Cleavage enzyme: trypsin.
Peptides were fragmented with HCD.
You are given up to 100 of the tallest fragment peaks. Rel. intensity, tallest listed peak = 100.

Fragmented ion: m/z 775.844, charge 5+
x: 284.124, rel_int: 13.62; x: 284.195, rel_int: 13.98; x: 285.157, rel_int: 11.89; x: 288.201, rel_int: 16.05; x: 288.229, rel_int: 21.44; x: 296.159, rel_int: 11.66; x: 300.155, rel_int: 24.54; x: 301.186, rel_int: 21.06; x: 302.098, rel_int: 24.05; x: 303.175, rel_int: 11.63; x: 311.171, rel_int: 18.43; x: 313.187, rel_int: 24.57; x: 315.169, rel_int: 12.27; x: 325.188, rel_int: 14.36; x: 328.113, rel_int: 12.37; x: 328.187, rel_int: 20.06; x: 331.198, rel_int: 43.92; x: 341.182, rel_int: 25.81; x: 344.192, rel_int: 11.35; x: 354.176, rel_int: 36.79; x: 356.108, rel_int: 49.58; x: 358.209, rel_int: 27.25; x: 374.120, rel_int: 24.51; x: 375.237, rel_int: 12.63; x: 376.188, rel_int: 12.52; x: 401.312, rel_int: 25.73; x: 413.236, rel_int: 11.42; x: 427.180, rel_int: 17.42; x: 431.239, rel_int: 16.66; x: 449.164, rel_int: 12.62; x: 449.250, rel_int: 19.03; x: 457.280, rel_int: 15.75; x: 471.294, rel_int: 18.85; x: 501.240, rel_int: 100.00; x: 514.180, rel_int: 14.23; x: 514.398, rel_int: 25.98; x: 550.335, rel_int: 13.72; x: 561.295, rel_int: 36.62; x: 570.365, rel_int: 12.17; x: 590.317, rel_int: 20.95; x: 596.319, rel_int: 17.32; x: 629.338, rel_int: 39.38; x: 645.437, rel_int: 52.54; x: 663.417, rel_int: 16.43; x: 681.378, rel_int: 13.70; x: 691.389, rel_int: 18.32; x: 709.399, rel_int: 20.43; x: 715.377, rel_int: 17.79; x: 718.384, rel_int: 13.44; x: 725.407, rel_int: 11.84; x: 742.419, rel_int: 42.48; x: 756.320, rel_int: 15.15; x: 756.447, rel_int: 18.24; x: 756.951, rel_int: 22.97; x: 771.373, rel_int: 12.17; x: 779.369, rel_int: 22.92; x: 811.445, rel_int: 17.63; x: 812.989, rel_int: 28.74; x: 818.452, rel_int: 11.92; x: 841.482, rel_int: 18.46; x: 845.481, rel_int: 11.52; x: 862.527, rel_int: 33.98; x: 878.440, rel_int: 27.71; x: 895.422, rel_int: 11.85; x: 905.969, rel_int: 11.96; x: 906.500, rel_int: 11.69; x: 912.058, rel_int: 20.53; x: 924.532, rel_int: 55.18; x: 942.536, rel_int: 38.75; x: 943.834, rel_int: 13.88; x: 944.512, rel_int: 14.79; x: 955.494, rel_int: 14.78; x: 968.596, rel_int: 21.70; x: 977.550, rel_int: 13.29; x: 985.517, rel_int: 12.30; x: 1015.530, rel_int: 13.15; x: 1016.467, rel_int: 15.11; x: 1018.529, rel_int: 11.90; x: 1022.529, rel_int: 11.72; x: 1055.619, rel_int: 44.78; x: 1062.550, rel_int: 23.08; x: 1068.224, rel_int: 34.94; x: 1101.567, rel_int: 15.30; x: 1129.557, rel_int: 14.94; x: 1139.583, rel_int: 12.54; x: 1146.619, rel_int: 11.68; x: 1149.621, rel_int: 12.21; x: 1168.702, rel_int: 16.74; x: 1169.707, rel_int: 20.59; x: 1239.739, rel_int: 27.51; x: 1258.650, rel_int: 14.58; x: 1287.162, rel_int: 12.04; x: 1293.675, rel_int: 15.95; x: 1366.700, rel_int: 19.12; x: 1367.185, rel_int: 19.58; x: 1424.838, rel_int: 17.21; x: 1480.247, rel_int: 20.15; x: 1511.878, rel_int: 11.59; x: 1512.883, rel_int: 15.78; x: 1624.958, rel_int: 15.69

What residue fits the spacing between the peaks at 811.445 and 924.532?
The two peaks differ by 113.087; this matches leucine or isoleucine (L/I), residue mass 113.084.

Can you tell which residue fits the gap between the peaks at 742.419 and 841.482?
It works out to 99.063, which fits valine (V) (residue mass 99.068).

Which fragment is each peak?
b3-NH3 (296.159) | internal-DAD (302.098) | b3 (313.187) | y5 2+ (315.169) | internal-SGKA (344.192) | internal-PQQ (354.176) | internal-FLP (358.209) | internal-DFI (376.188) | internal-DADF (449.164) | internal-PHTI (449.250) | internal-IFLP (471.294) | y4 (501.240) | internal-PHTIF (596.319) | y5 (629.338) | internal-PHTIFL (709.399) | y6 (742.419) | y14 2+ (756.447) | y14 2+ isotope (756.951) | b7 (811.445) | y15 2+ (812.989) | y7 (841.482) | y16 2+ (862.527) | y17 2+ (912.058) | b8 (924.532) | y8 (942.536) | y18 2+ (968.596) | b18-NH3 2+ (1018.529) | y9 (1055.619) | y10 (1168.702) | y10 isotope (1169.707) | y11 (1239.739) | y13 (1424.838) | y14 (1511.878) | y14 isotope (1512.883) | y15 (1624.958)

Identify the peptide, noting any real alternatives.
SKPHTIFLPQQTDADFILVVLSGKAILTVLKPNDR, probability 99%

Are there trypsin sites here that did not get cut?
Cleavage did not occur after K24; the total is 1.